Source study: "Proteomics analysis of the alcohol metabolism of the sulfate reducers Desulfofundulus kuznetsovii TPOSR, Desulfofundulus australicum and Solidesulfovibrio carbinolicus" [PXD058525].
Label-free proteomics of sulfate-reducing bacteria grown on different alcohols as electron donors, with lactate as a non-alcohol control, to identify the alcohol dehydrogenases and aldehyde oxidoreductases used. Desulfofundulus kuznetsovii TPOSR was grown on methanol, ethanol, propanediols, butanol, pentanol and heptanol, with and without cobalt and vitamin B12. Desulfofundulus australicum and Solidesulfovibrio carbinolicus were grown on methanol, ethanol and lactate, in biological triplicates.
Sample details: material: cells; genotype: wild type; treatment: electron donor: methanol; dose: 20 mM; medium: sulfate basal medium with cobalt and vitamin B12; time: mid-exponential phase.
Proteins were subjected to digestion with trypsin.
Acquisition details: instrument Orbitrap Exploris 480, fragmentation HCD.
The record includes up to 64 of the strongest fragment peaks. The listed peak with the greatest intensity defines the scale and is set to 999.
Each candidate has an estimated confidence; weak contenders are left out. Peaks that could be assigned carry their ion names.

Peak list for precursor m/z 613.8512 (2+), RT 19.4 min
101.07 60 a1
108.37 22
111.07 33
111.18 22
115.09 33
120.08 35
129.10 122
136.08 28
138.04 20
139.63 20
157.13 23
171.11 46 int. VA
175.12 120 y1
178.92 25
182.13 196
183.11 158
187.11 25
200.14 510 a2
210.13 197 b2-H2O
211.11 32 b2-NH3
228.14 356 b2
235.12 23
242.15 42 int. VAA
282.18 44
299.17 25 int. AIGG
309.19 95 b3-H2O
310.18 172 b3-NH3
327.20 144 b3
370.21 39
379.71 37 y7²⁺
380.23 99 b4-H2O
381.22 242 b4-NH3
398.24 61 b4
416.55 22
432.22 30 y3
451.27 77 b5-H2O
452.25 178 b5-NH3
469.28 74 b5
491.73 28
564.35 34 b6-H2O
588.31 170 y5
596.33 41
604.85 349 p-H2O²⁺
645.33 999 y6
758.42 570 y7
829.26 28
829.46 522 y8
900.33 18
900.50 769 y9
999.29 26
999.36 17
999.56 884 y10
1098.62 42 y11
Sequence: QVVAAIGGVQER
Assignment confidence: 99%
Modified residues: none
Formula: C52H91N17O17
Mass error: +8.1 ppm
Intensity explained: 87%
Cleavages seen: 9 of 11
From protein: Methyl-accepting chemotaxis protein (C3Y92_16285, A0A4P6HNQ7)
Protein positions: 556-567
Measured neutral mass: 1225.688 Da